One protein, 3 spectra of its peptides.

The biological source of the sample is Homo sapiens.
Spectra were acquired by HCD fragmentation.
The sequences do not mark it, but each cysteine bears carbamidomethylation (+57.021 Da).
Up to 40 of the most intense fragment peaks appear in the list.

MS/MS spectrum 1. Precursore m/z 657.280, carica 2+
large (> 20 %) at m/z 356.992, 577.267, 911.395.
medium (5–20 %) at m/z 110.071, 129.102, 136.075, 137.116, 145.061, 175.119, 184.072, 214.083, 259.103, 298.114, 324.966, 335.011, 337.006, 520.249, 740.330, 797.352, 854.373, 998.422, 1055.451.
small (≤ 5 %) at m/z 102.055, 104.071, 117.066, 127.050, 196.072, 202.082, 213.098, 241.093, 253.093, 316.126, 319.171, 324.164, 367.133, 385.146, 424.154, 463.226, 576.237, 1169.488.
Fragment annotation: y1 +R 175.119, y3 +GS 319.171, y5 +GS 463.226, y6 +G 520.249, y7 +G 577.267, y8 +Y 740.330, y9 +G 797.352, y10 +G 854.373, y11 +G 911.395, y12 +S 998.422, y13 +G 1055.451, y15 +GG 1169.488, b2 +GS 145.061, b3 +G 202.082, b4 +G 259.103, b5 +G 316.126, y15-H2O++ 576.237, b2-H2O 127.050, b3-H2O 184.072, b4-H2O 241.093, b5-H2O 298.114, b6-H2O 385.146, a2 117.066, Imm-Y 136.075
Candidate: GSGGGSGGGYGGGSGSR
Confidence in the match: 0.99
Competing matches: none close

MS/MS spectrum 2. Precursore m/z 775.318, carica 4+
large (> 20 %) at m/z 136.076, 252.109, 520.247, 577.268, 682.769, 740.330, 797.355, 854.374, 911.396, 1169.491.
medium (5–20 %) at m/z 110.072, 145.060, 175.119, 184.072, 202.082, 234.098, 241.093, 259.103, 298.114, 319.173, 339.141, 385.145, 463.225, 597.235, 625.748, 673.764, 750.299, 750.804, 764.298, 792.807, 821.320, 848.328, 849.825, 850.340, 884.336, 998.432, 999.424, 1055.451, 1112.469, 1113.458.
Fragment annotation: y1 +R 175.119, y3 +GS 319.173, y5 +GS 463.225, y6 +G 520.247, y7 +G 577.268, y8 +Y 740.330, y9 +G 797.355, y10 +G 854.374, y11 +G 911.396, y12 +S 998.432, y13 +G 1055.451, y14 +G 1112.469, y15 +G 1169.491, b3 +GGH 252.109, b4 +S 339.141, b8 597.235, b17++ 625.748, b18++ +N 682.769, b19++ +Y 764.298, b20++ +G 792.807, b21++ +G 821.320, b22++ +G 849.825, b3-H2O 234.098, b18-H2O++ 673.764, b23-H2O++ 884.336, int SG 145.060, int SGG-H2O 184.072, int SGG 202.082, int GGSG 259.103, Imm-H 110.072, Imm-Y 136.076
Candidate: GGHSGGSGGGHSGGSGGNYGGGSGSGGGSGGGYGGGSGSR
Confidence in the match: 0.99
Competing matches: none close

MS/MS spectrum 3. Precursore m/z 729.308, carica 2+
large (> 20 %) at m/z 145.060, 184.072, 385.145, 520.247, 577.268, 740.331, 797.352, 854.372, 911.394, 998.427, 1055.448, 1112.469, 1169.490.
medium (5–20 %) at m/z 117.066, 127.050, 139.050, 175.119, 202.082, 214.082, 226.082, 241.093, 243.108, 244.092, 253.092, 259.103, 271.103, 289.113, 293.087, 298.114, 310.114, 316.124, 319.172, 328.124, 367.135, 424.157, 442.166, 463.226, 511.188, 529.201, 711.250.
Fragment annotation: y1 +R 175.119, y3 +GS 319.172, y5 +GS 463.226, y6 +G 520.247, y7 +G 577.268, y8 +Y 740.331, y9 +G 797.352, y10 +G 854.372, y11 +G 911.394, y12 +S 998.427, y13 +G 1055.448, y14 +G 1112.469, y15 +G 1169.490, b2 +GS 145.060, b3 +G 202.082, b4 +S 289.113, b2-H2O 127.050, b3-H2O 184.072, b4-H2O 271.103, b5-H2O 328.124, b6-H2O 385.145, b7-H2O 442.166, b8-H2O 529.201, a2 117.066, int GSGG 259.103
Candidate: GSGSGGGSGGGYGGGSGSR
Confidence in the match: 0.99
Competing matches: none close

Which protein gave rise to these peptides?
Keratin, type I cytoskeletal 9 (KRT9, P35527).

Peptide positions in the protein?
GGHSGGSGGGHSGGSGGNYGGGSGSGGGSGGGYGGGSGSR (540-579), GSGSGGGSGGGYGGGSGSR (561-579), GSGGGSGGGYGGGSGSR (563-579).

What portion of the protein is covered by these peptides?
6%, that is 40 of 623 residues.